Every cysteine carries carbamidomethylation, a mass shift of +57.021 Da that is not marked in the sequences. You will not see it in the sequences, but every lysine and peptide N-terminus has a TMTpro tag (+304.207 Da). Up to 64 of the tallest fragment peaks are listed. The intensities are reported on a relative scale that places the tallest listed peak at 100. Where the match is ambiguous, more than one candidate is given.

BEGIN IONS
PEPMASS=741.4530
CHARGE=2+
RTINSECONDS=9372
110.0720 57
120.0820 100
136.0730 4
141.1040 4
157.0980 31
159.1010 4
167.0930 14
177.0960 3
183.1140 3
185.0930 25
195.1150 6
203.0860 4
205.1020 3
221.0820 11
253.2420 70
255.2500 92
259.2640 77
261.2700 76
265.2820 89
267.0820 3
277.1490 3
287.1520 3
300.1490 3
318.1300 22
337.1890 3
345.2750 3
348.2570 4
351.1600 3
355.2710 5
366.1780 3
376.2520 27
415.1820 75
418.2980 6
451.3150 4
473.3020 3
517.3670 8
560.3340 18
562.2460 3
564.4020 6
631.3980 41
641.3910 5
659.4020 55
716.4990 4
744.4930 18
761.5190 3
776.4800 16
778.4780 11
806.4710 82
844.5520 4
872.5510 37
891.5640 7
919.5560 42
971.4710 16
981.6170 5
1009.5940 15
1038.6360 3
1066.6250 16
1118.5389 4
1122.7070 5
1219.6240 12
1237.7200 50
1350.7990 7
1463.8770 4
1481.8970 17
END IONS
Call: LVNLQHLDLL [0.99]
Modifications: only the fixed ones
Calculated mass: 1480.8938 Da
Explained intensity: 20%
Cleavages seen: 9 of 9
Termini: one end was not made by the enzyme
Residues whose order the peaks leave open: none
Ions assigned:
y4 473.3020
b1 418.2980
b2 517.3670
b3 631.3980
b4 744.4930
b5 872.5510
b6 1009.5940
b7 1122.7070
b8 1237.7200
b9 1350.7990
a4 716.4990
a5 844.5520
a6 981.6170
p 1481.8970
imm(H) 110.0720

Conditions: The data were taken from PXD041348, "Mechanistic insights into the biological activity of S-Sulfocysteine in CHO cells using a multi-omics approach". Origin (species): Cricetulus griseus. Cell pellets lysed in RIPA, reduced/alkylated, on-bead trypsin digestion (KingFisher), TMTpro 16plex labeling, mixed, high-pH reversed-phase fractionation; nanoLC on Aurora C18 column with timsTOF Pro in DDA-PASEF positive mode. Sample details: run type: fraction series; strain: CHO-K1 GS; material: cells; extract: tryptic peptides, high pH reversed-phase fraction; fraction: fraction 3. Digestion was done with trypsin. Mass spectrometer used: timsTOF Pro.